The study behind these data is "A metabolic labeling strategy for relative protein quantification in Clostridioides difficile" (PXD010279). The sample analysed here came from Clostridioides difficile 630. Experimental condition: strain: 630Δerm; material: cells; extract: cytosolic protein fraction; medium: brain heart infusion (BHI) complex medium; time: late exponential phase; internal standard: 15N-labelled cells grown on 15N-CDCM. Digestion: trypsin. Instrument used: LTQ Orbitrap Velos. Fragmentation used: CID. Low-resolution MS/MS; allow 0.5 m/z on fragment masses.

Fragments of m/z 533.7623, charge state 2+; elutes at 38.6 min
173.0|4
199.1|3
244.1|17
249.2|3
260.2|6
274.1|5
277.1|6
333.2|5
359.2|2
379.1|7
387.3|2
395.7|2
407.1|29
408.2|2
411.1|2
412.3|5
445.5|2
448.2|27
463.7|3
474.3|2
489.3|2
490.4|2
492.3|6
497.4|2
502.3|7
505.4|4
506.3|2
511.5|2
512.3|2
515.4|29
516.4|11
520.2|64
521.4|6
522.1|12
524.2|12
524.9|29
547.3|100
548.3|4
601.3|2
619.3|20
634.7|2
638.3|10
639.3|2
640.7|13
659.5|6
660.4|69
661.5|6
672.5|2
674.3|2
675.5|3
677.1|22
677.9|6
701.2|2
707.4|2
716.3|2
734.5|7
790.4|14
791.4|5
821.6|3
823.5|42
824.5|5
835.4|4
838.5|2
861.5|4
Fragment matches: {"333.2": "y(3)", "448.2": "y(4)", "547.3": "y(5)", "274.1": "y(5)(2+)", "660.4": "y(6)", "823.5": "y(7)", "412.3": "y(7)(2+)", "173.0": "b(2)", "244.1": "b(3)", "407.1": "b(4)", "520.2": "b(5)", "619.3": "b(6)", "835.4": "b(8)", "502.3": "b(5)-H2O", "601.3": "b(6)-H2O", "716.3": "b(7)-H2O", "524.9": "p-H2O(2+)", "408.2": "b(4)+i", "521.4": "b(5)+i", "548.3": "y(5)+i", "661.5": "y(6)+i", "824.5": "y(7)+i"}
Peptide: DGAYIVN(deam)TGR
Reliability: very strong
Lower-ranked matches: none close
Calculated monoisotopic mass: 1065.5091 Da; Precursor mass error: +0.9 ppm; Share of listed intensity explained: 66%; Backbone bonds with an ion: 7 of 9; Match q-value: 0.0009